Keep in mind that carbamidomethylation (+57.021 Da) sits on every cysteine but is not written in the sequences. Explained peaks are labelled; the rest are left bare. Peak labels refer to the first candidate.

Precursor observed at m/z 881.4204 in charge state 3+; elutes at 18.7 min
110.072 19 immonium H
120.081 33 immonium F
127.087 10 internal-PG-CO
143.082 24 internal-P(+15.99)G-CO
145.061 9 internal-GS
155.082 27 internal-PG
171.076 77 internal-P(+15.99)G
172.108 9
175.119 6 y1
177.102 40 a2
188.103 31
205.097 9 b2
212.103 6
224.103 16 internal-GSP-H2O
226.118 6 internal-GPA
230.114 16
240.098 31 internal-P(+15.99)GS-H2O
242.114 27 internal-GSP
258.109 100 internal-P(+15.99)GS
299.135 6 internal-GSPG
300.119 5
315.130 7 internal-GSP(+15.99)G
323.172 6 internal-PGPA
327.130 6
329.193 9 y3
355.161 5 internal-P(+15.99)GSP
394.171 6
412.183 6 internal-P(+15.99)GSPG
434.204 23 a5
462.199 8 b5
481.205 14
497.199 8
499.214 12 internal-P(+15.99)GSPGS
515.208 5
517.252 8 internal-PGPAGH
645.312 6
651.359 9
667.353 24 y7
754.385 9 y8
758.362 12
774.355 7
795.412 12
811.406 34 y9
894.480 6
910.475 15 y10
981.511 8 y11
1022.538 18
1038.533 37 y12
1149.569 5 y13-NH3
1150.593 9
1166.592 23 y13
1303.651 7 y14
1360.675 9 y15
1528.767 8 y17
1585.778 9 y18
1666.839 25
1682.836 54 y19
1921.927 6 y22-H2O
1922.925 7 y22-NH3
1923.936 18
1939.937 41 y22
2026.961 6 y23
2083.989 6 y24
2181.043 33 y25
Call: GFP(+15.99)GSPGSP(+15.99)GSPGPAGHQGAVGSP(+15.99)GPAGPR 50%; else GFP(+15.99)GSP(+15.99)GSPGSPGPAGHQGAVGSP(+15.99)GPAGPR 10%; else GFP(+15.99)GSPGSPGSP(+15.99)GPAGHQGAVGSP(+15.99)GPAGPR 5%
These differ only in where the modification sits.
Precursor neutral mass: 2641.239 Da

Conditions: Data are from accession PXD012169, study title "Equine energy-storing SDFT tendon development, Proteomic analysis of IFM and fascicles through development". The biological source of the sample is Equus caballus. Recorded for this sample: material: superficial digital flexor tendon interfascicular matrix; time: 1-2 years. Protein cleavage by trypsin. Acquired on Q Exactive.